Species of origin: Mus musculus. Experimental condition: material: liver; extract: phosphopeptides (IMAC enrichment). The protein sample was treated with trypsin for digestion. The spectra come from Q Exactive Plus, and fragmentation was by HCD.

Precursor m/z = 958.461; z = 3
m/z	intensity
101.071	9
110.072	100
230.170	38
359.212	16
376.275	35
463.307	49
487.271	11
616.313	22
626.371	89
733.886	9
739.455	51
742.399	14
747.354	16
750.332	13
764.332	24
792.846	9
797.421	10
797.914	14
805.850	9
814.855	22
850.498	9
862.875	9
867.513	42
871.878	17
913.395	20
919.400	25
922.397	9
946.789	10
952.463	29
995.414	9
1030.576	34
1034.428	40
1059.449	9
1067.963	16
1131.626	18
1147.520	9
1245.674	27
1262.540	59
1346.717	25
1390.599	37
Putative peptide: (tmt)-EQEMGDDLDQHTNTYQIYSK(tmt)
ID confidence: 0.99
Runners-up: none
Theoretical neutral mass: 2872.3591 Da; Intensity explained: 92%; Bonds covered: 18 of 19; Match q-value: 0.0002; From protein: Glycine N-acyltransferase-like protein (Gm4952, Q5FW57); Protein positions: 61-80; Taxon: Mus musculus
Fragment matches:
101.071	9	imm Q
110.072	100	imm H
230.170	38	cleaved tag
359.212	16	b1
376.275	35	y1
463.307	49	y2
487.271	11	b2
616.313	22	b3
626.371	89	y3
733.886	9	unassigned
739.455	51	y4
742.399	14	unassigned
747.354	16	b4
750.332	13	unassigned
764.332	24	b11(2+)
792.846	9	unassigned
797.421	10	y11-H2O(2+)
797.914	14	unassigned
805.850	9	b12-H2O(2+)
814.855	22	b12(2+)
850.498	9	unassigned
862.875	9	b13-H2O(2+)
867.513	42	y5
871.878	17	b13(2+)
913.395	20	b14-H2O(2+)
919.400	25	b6
922.397	9	b14(2+)
946.789	10	unassigned
952.463	29	precursor-H2O(3+)
995.414	9	b15-NH3(2+)
1030.576	34	y6
1034.428	40	b7
1059.449	9	b16-NH3(2+)
1067.963	16	b16(2+)
1131.626	18	y7
1147.520	9	b8
1245.674	27	y8
1262.540	59	b9
1346.717	25	y9
1390.599	37	b10